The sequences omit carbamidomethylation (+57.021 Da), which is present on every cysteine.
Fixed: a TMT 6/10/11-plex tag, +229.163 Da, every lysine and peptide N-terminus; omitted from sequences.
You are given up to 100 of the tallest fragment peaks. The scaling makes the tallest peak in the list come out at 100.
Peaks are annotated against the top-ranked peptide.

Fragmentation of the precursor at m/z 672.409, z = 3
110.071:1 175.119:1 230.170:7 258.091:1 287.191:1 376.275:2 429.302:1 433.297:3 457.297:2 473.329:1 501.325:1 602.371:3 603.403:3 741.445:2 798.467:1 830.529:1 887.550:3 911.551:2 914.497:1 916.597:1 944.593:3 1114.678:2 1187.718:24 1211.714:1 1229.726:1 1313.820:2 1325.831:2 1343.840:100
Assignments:
  230.170 cleaved tag
  376.275 y1
  602.371 y3
  916.597 a5
  944.593 b5
  1211.714 b8-H2O
  1229.726 b8
Rank 1: KAASQPTSLAPEK
Assignment confidence: fairly high, 90%
Modified residues: only the fixed ones | Calculated mass: 2014.2031 Da | Intensity explained: 11% | Bonds covered: 4 of 12 | From protein: Membrane-bound acylglycerophosphatidylinositol O-acyltransferase MBOAT7 (MBOAT7, Q96N66) | Protein positions: 456-468 | Protein's organism: Homo sapiens | Stretches of unproven order: K1-Q5, P6-S8, L9-A10, P11-E12

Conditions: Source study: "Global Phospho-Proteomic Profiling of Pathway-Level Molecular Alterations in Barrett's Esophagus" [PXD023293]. The specimen is from Homo sapiens. Recorded for this sample: material: esophageal biopsy; multiplexed: Barrett's esophagus, paired adjacent normal and non-Barrett's control biopsies. The peptides come from proteins digested with trypsin. MS/MS acquired on Q Exactive HF-X. Multiply charged fragments may be listed at their singly charged m/z, since the data were charge-deconvoluted.